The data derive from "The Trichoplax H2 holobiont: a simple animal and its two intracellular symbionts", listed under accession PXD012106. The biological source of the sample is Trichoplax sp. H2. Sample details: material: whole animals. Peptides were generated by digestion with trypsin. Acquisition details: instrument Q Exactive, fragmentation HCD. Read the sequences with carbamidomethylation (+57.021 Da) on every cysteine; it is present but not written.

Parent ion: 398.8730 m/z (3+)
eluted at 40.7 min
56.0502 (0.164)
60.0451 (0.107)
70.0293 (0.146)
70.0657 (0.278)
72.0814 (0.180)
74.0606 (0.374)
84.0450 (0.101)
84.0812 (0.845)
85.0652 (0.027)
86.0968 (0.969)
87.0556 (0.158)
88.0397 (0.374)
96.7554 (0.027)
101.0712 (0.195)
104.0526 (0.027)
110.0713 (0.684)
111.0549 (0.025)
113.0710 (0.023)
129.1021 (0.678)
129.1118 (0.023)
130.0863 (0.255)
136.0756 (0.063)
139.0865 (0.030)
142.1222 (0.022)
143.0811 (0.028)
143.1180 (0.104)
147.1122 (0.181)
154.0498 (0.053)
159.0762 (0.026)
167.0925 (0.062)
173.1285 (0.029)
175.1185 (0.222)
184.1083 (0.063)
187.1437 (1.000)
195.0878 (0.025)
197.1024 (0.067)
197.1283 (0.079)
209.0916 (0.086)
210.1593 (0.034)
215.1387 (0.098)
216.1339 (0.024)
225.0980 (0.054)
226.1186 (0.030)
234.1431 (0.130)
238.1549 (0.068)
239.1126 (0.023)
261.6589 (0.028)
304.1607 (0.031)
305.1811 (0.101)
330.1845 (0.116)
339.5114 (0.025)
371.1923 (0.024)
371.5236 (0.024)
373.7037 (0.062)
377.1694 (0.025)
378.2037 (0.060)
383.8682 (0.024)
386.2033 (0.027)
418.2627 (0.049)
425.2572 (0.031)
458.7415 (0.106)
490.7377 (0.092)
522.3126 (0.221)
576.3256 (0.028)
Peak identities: 175.1185 is y1 +R, 425.2572 is y3 +LH, 522.3126 is y4 +P, 261.6589 is y4++, 330.1845 is y5++ +H, 373.7037 is y6++ +S, 490.7377 is y8++ +SM(ox), 215.1387 is b2 +TL, 458.7415 is y8-CH4SO++, 197.1283 is b2-H2O, 74.0606 is a1, 187.1437 is a2, 197.1024 is int. SH-CO, 225.0980 is int. SH, 60.0451 is imm(S), 70.0657 is imm(P), 86.0968 is imm(L/I), 104.0526 is imm(M), 110.0713 is imm(H), 129.1118 is imm(R)
Top candidate: TLSM(ox)SHPLHR (prob. 0.99)
Mods: oxidation on M4 | Bond coverage: 6 of 9 | Protein match: Lipoxygenase domain-containing protein (TRIADDRAFT_63720, B3RR87) | Observed mass: 1193.597 Da